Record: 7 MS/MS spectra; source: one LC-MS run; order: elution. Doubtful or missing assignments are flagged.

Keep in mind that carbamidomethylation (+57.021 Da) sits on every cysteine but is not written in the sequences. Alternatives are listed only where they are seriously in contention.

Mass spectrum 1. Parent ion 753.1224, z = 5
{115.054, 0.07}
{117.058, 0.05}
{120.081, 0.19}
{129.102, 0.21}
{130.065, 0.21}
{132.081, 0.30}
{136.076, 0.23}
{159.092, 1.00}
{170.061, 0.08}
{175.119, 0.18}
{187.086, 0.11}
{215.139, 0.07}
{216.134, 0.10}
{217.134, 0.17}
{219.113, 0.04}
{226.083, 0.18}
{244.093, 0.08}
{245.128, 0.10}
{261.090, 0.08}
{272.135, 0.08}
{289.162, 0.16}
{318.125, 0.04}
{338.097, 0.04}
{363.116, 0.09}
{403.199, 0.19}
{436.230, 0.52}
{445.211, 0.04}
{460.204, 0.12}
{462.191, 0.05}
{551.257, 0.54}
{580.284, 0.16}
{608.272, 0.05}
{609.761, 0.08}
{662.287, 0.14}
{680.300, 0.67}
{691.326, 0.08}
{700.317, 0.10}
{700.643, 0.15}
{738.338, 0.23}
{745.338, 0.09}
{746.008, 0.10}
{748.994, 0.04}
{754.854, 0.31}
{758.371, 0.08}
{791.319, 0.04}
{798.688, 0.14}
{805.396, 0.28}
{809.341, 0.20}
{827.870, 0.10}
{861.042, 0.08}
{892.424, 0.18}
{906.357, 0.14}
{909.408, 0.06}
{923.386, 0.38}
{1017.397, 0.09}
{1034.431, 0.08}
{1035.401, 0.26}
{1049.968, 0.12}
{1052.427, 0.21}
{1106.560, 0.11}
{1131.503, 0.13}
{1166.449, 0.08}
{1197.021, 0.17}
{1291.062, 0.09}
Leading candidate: SKEDQGLSGHDEKENPFAEYMWMENEEDFNR, probability 0.98
Peak identities: Imm-F = 120.081; Imm-Y = 136.076; Imm-W = 159.092; y1 = 175.119; b2 = 216.134; int. PF-CO = 217.134; int. FA = 219.113; int. DQ = 244.093; int. PF = 245.128; int. ME = 261.090; y2-NH3 = 272.135; y2 = 289.162; int. MW = 318.125; y3 = 436.230; int. PFAE = 445.211; b4 = 460.204; y4 = 551.257; int. PFAEY = 608.272; y5-H2O = 662.287; y5 = 680.300; b19 3+ = 700.317; b7 = 758.371; y6 = 809.341; b15 2+ = 827.870; y7-NH3 = 906.357; y7 = 923.386; y8-NH3 = 1035.401; b19 2+ = 1049.968; y8 = 1052.427; b20 2+ = 1131.503; y9-NH3 = 1166.449; b21 2+ = 1197.021

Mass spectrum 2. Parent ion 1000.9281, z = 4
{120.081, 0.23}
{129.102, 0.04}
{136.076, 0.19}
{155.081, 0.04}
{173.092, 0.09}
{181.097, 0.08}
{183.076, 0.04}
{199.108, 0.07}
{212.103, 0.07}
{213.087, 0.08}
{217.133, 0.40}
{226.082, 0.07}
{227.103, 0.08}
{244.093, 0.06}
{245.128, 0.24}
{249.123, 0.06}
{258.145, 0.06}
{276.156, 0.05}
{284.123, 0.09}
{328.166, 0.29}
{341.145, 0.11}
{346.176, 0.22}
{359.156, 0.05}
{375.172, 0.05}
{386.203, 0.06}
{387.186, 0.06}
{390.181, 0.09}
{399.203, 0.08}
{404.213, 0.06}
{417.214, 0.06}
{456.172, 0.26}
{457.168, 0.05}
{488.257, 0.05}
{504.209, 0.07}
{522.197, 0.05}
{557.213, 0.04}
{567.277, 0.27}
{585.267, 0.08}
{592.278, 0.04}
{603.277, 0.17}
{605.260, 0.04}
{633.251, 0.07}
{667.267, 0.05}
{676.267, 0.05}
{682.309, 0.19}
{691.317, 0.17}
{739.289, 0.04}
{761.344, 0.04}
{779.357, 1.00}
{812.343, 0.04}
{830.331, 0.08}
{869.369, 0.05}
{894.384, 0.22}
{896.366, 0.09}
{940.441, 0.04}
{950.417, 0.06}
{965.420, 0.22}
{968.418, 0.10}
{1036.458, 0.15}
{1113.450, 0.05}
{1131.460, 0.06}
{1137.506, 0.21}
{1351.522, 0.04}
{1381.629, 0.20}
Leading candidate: EATPENDPNYFMNEPTFYTSDGVPFTAADPDYQEK, probability 0.90
Peak identities: Imm-F = 120.081; y1-H2O = 129.102; Imm-Y = 136.076; a2 = 173.092; int. TP-H2O = 181.097; b2-H2O = 183.076; int. TP = 199.108; int. PN = 212.103; int. DP = 213.087; int. PF-CO = 217.133; int. EN-H2O = 226.082; int. PE = 227.103; int. EN = 244.093; int. PF = 245.128; int. TF = 249.123; y2-H2O = 258.145; y2 = 276.156; b3-H2O = 284.123; int. PTF-H2O = 328.166; int. PEN = 341.145; int. PTF = 346.176; int. SDGV = 359.156; y3-H2O = 386.203; y3-NH3 = 387.186; y6 2+ = 390.181; y3 = 404.213; int. PFTA = 417.214; int. PEND = 456.172; int. PDYQ = 504.209; y4 = 567.277; int. PFTAAD = 603.277; int. PDYQE = 633.251; int. PENDPN = 667.267; y5 = 682.309; y12 2+ = 691.317; b7-H2O = 739.289; y6-H2O = 761.344; y6 = 779.357; y7 = 894.384; y8 = 965.420; y9 = 1036.458; b10-H2O = 1113.450; b10 = 1131.460; y10 = 1137.506; y12 = 1381.629

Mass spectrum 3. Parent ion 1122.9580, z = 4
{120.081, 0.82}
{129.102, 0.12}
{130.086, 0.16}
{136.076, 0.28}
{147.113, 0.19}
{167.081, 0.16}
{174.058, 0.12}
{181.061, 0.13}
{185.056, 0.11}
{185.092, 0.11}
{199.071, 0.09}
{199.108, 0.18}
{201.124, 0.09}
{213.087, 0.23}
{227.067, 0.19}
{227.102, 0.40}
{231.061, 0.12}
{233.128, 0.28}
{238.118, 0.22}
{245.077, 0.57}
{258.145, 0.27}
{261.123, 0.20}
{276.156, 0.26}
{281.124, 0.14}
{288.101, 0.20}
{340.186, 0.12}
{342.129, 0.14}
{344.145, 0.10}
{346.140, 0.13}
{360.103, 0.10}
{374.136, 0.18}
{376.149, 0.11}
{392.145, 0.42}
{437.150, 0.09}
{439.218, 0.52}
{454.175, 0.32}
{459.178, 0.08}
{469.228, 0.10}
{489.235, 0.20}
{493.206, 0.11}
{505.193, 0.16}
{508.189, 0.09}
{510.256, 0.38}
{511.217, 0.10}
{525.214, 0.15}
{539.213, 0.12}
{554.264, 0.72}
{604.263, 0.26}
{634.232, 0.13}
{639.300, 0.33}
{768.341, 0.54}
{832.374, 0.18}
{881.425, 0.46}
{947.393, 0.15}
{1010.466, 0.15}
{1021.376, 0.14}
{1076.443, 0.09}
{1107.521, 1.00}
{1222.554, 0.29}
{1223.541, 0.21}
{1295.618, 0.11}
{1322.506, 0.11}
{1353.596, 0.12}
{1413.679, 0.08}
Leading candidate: EDFFPDYEENGTDLSGAGDPYLDDIDDEMDPEIEEAYEK selected as M+1, probability 0.45; alternatively EDFFPDYEEN[+0.9840]GTDLSGAGDPYLDDIDDEMDPEIEEAYEK, probability 0.40
The 1 Da shift has two readings: isotope or deamidation.
Peak identities under the best match: Imm-F = 120.081; y1-H2O = 129.102; y1-NH3 = 130.086; Imm-Y = 136.076; y1 = 147.113; int. PD-CO = 185.092; int. PE-CO = 199.108; int. LS = 201.124; int. PD = 213.087; b2-H2O = 227.067; int. PE = 227.102; int. DD = 231.061; int. PY-CO = 233.128; b2 = 245.077; y2-H2O = 258.145; int. PY = 261.123; y2 = 276.156; int. PEI = 340.186; int. DPE = 342.129; int. LDD = 344.145; int. DDE = 360.103; b3-H2O = 374.136; int. PDY = 376.149; b3 = 392.145; y3 = 439.218; int. PEIE = 469.228; int. DPYL = 489.235; int. PDYE = 505.193; y4 = 510.256; a4 = 511.217; b4 = 539.213; y9 2+ = 554.264; int. PYLDD = 604.263; int. PDYEE = 634.232; y5 = 639.300; y6 = 768.341; y7 = 881.425; y8 = 1010.466; y18-NH3 2+ = 1076.443; y9 = 1107.521; y10 = 1222.554; y11 = 1353.596

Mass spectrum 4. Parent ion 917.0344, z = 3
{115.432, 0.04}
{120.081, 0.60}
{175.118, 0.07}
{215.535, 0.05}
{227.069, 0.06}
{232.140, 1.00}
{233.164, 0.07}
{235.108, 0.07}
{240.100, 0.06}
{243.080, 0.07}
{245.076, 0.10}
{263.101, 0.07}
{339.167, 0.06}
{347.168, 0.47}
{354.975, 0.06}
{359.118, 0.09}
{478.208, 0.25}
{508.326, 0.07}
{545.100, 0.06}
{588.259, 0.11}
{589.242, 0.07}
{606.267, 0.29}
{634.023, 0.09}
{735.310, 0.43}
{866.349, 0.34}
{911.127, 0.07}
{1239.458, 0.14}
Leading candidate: DQDEQEELDFLFDEEMEQMDGR selected as M+1, probability 0.85
Peak identities: Imm-F = 120.081; y1 = 175.118; b2-NH3 = 227.069; y2 = 232.140; int. DF-CO = 235.108; int. DE = 245.076; int. DF = 263.101; y3 = 347.168; b3 = 359.118; y4 = 478.208; y5-H2O = 588.259; y5-NH3 = 589.242; y5 = 606.267; y6 = 735.310; y7 = 866.349; y10 = 1239.458

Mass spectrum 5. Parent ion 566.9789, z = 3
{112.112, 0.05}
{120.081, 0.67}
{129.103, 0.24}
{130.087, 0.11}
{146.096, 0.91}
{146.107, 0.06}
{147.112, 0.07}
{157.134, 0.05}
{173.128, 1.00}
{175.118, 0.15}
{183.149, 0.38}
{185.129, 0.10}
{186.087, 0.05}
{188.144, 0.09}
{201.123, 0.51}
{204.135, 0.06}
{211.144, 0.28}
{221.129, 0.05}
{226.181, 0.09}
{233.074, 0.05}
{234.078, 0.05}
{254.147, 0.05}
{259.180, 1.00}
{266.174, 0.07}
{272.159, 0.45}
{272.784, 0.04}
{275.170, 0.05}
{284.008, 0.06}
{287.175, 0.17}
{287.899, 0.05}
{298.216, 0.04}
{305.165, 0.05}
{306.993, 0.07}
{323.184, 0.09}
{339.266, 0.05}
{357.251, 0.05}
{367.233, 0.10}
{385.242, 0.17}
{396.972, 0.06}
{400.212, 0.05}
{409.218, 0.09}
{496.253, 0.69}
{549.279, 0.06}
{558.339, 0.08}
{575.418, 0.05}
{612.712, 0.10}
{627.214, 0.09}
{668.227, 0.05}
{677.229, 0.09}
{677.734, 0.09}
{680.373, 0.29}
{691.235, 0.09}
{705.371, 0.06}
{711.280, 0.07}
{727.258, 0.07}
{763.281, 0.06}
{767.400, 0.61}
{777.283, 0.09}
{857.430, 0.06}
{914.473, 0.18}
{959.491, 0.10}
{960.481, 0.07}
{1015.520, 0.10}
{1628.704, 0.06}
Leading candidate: SLALLGQTFSLASSFR selected as M+1, probability 0.90
Peak identities: Imm-F = 120.081; int. LA-CO = 157.134; a2 = 173.128; y1 = 175.118; int. LA = 185.129; int. GQ = 186.087; b2 = 201.123; b3-H2O = 254.147; b3 = 272.159; y2-NH3 = 305.165; a4 = 357.251; b4-H2O = 367.233; b4 = 385.242; y3 = 409.218; y4 = 496.253; y5-H2O = 549.279; y6 = 680.373; y13-NH3 2+ = 705.371; y7 = 767.400; y8 = 914.473; y9 = 1015.520

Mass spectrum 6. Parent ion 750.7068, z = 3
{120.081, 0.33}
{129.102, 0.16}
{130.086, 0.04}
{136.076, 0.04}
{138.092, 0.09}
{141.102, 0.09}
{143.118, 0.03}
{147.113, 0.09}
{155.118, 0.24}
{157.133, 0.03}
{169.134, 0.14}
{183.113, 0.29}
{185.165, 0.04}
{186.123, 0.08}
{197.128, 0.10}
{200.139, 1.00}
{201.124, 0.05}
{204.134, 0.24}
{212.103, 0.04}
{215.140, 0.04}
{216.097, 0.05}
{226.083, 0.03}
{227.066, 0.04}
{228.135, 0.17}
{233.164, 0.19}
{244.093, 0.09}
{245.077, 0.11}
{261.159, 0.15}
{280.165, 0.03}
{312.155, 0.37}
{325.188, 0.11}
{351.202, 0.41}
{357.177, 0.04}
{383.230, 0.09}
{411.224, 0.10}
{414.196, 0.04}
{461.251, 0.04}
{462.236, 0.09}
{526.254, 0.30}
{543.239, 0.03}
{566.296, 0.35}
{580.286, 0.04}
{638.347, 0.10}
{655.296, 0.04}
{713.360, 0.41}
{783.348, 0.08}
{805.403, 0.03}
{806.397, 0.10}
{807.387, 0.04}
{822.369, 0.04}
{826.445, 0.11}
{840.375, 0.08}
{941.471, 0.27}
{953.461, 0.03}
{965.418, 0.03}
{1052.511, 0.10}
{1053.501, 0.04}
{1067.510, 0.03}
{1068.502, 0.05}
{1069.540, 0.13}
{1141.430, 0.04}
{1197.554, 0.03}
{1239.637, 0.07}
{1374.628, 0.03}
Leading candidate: NLPVDVDEQGLQDLFSQFGK selected as M+1, probability 0.90
Peak identities: Imm-F = 120.081; y1-H2O = 129.102; y1-NH3 = 130.086; y1 = 147.113; int. PV-CO = 169.134; y2-H2O = 186.123; int. PV = 197.128; a2 = 200.139; y2 = 204.134; int. SQ = 216.097; int. DE-H2O = 227.066; b2 = 228.135; int. LF-CO = 233.164; int. QD = 244.093; int. DE = 245.077; int. LF = 261.159; int. PVD = 312.155; b3 = 325.188; y3 = 351.202; int. LQD = 357.177; int. PVDV = 411.224; int. GLQD = 414.196; y4-H2O = 461.251; y4-NH3 = 462.236; int. PVDVD = 526.254; y5 = 566.296; b6 = 638.347; int. PVDVDE = 655.296; y6 = 713.360; y14 2+ = 806.397; y7 = 826.445; y8 = 941.471; y9-NH3 = 1052.511; b10 = 1067.510; y9 = 1069.540; y11 = 1239.637

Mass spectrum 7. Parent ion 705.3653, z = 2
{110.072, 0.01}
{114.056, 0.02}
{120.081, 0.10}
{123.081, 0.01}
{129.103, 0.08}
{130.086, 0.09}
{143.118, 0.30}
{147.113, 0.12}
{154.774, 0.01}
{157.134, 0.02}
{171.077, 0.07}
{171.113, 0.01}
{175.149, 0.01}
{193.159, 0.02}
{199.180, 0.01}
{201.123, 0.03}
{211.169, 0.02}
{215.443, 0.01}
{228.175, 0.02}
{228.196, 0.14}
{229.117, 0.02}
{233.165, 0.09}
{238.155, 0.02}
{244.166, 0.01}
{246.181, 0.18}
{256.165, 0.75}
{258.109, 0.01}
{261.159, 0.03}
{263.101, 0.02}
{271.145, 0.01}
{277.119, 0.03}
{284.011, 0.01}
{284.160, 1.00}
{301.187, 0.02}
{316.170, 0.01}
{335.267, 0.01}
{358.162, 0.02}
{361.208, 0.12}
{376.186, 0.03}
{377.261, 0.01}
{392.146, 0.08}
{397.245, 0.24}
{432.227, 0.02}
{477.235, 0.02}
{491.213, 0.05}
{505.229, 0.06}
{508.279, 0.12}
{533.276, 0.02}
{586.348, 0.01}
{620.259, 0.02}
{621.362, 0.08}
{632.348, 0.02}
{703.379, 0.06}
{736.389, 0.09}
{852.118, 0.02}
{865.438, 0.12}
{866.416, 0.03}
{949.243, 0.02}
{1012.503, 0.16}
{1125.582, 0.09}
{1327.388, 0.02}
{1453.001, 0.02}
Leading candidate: [+43.0058]-AGILFEDIFDVK, probability 0.99
Peak identities: Imm-F = 120.081; y1-H2O = 129.103; y1-NH3 = 130.086; y1 = 147.113; y2 = 246.181; int. EDI = 358.162; y3 = 361.208; int. DIF = 376.186; int. FED = 392.146; int. DIFD = 491.213; int. LFED = 505.229; y4 = 508.279; y5 = 621.362; y6 = 736.389; y7 = 865.438; y8 = 1012.503; y9 = 1125.582

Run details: Source organism: Homo sapiens. The digesting enzyme was trypsin. Fragmentation technique: HCD.